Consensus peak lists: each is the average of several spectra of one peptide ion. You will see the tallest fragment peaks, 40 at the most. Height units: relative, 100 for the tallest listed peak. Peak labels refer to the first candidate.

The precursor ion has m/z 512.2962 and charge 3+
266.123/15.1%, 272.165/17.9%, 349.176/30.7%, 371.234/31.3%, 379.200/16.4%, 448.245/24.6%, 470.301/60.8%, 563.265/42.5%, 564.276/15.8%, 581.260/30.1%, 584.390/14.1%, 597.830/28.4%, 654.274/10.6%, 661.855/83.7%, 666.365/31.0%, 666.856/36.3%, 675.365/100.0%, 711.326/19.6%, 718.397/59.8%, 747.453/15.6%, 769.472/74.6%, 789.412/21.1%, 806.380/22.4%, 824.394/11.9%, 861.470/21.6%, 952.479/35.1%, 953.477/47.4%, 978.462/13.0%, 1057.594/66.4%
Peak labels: 272.165 y2+, 371.234 y3+, 470.301 y4+, 861.470 y7+, 1057.594 y9+, 597.830 y10++, 661.855 y12++, 718.397 y13++, 789.412 b8+, 952.479 b9+, 266.123 internal GAH, 379.200 internal LGAH
Best hit: VLGAHPVDYLVVPR
P(correct): 99%
Modified residues: none
Formula: C72H115N19O18
Matched intensity: 46%
Bonds covered: 10 of 13
Stretches of unproven order: G3-A4, P6-V7, P13-R14

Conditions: Source organism: Zea mays. Fragmentation method: CID.